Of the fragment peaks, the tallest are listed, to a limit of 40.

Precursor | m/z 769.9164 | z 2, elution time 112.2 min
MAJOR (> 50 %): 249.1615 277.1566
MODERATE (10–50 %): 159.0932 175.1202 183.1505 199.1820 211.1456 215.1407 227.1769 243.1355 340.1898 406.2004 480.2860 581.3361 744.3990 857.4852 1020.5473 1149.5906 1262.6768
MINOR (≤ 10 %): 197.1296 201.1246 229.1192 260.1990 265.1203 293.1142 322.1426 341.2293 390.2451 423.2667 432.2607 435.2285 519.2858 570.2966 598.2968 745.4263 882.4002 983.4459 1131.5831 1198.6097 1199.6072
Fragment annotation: 260.1990 = y2, 423.2667 = y3, 480.2860 = y4, 581.3361 = y5, 744.3990 = y6, 857.4852 = y7, 1020.5473 = y8, 1149.5906 = y9, 1262.6768 = y10, 277.1566 = b2, 390.2451 = b3, 519.2858 = b4, 1131.5831 = y9-H2O, 249.1615 = a2, 199.1820 = internal LI-CO, 215.1407 = internal IE-CO, 227.1769 = internal LI, 243.1355 = internal IE, 265.1203 = internal YT, 293.1142 = internal EY, 322.1426 = internal YTG, 406.2004 = internal IEY, 435.2285 = internal LYTG
Candidate: YLIEYLYTGYLK (confidence 99%)
Elemental formula: C77H111N13O20
Monoisotopic mass: 1537.8068 Da
Bonds covered: 9 of 11
Protein match: BTB domain-containing protein (101745828, A0A8R1WIX2)
Residues: 256-267
Observed mass: 1537.818 Da

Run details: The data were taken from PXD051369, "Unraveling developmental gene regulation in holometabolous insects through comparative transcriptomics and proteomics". Source species: Bombyx mori. Experimental condition: material: whole animal; time: egg, freshly laid (white); stage: egg. Enzyme: trypsin. The fragmentation method was HCD, and the measurements were made on Orbitrap Exploris 480.